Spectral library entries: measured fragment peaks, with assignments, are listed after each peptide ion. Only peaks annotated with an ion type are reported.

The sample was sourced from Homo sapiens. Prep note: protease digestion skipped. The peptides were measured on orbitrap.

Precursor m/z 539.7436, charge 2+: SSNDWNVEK
<peaks>
mass=129.102, height=999 y1-H2O+
mass=130.087, height=235 y1-NH3+
mass=147.077, height=725 a2+
mass=147.113, height=344 y1+
mass=157.061, height=105 b2-H2O+
mass=159.092, height=297 immonium W
mass=175.072, height=314 b2+
mass=258.146, height=347 y2-H2O+
mass=276.156, height=215 y2+
mass=317.109, height=67 internal SND
mass=343.161, height=72 internal NVE
mass=375.224, height=236 y3+
mass=416.157, height=215 internal NDW
mass=472.239, height=87 y4-NH3+
mass=489.267, height=447 y4+
mass=530.201, height=202 internal NDWN
mass=675.346, height=313 y5+
mass=790.375, height=301 y6+
mass=887.393, height=103 y7-NH3+
mass=904.417, height=250 y7+
</peaks>
Conf.: very strong, 99%